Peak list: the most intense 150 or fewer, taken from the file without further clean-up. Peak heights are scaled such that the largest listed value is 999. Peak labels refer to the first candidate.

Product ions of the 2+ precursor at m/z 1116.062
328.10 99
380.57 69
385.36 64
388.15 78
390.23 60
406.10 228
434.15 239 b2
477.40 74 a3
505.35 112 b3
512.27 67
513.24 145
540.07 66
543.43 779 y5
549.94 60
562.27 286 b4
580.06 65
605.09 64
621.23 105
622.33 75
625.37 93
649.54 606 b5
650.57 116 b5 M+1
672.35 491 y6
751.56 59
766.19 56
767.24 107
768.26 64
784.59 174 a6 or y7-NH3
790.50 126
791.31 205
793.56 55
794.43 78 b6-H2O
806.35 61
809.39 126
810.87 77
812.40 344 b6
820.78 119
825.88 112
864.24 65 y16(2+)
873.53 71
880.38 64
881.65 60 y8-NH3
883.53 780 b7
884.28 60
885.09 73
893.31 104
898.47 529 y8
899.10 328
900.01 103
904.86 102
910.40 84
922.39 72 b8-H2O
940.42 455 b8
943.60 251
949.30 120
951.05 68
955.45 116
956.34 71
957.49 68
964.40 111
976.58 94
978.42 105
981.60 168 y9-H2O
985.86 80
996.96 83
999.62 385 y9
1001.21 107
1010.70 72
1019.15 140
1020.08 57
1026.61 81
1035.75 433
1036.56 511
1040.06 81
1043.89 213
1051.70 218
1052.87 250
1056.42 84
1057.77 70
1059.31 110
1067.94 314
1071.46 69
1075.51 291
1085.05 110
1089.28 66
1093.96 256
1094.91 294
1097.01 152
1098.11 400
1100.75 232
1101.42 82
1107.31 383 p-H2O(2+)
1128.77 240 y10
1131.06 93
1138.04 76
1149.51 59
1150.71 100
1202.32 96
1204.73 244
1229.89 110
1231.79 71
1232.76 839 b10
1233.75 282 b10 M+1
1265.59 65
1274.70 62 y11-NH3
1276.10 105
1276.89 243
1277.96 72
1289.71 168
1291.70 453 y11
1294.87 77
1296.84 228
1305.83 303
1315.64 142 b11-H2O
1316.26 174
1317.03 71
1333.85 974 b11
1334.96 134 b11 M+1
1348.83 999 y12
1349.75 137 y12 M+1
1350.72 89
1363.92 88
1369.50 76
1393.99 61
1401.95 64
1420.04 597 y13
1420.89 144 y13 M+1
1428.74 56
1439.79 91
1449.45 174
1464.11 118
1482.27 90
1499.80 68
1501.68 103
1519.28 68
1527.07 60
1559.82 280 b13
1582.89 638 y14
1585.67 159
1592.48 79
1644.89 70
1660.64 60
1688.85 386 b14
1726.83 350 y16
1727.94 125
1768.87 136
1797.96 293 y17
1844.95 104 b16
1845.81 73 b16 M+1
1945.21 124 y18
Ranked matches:
  (+229.16)-GFAGSYAGYETPEEGVVLR [confident, 99%]
Matched intensity: 50%; Backbone bonds with an ion: 14 of 18; Residues the ladder does not order: P12-E13, G15-V16, V17-R19

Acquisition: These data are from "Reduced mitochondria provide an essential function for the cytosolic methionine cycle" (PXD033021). organism=Paratrimastix pyriformis. Sample conditions: material: cells; tmt channels: differential centrifugation subcellular fractions (LOPIT). Digestion of the proteins employed trypsin. The mass spectrometer used was Orbitrap Fusion, with CID as the fragmentation method. Low-resolution MS/MS; allow 0.5 m/z on fragment masses.